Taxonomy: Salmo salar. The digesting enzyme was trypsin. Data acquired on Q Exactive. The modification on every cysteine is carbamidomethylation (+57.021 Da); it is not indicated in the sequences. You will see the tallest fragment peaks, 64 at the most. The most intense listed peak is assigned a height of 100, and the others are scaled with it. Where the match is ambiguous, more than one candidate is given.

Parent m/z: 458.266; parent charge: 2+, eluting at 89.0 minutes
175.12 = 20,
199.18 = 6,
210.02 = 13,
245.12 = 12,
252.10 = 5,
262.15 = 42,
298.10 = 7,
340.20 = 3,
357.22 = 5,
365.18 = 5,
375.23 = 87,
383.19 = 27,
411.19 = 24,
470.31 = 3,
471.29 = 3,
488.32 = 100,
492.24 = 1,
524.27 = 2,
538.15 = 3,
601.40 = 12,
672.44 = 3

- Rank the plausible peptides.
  {"QDALLLSR": "very high, 99%"}

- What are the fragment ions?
  175.12 [y1], 262.15 [y2], 375.23 [y3], 488.32 [y4], 601.40 [y5], 672.44 [y6], 245.12 [y2-NH3], 357.22 [y3-H2O], 470.31 [y4-H2O], 471.29 [y4-NH3], 298.10 [b3-NH3], 411.19 [b4-NH3], 524.27 [b5-NH3]

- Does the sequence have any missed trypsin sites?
  There are none.